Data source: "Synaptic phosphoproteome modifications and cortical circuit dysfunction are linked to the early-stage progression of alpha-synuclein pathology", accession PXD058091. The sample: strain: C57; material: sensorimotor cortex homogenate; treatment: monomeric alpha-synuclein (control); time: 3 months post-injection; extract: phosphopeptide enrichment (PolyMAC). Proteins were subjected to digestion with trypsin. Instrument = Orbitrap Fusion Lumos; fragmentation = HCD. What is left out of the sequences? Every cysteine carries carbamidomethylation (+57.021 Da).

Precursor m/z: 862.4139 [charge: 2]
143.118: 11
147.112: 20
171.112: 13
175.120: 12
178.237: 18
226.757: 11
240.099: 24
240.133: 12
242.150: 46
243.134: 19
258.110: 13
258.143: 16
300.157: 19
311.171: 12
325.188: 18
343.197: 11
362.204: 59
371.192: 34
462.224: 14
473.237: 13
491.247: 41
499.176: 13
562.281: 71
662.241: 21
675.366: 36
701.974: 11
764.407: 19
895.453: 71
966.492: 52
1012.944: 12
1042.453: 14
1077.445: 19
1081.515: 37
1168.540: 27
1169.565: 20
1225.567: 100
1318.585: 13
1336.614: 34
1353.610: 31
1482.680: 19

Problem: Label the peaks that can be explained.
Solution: y1 +K 147.112, y3 +SQ 362.204, y4 +E 491.247, y5 +A 562.281, y6 +L 675.366, y8 +GY 895.453, y9 +A 966.492, y10 +D 1081.515, y11 +S 1168.540, y12 +G 1225.567, y13 +Q 1353.610, y14 +E 1482.680, b3 +AGL 242.150, b4 +E 371.192, y2-17 258.143, y4-18 473.237, y13-17 1336.614, a4 343.197, int GL-28 143.118, int GL 171.112, int EQ-18 240.099, int LE 243.134, int EQ 258.110, int GLE 300.157

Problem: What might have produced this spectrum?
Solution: AGLEQGSDAGYLAESQK
Match probability: 99%
Not ruled out: nothing close

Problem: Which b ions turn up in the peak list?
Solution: b3 and b4.

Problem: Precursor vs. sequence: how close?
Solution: The calculated m/z is 862.4103, so the error is +4.2 ppm.

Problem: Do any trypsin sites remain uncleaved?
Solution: No site was missed.

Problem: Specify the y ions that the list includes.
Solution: y1, y3, y4, y5, y6, y8, y9, y10, y11, y12, y13 and y14.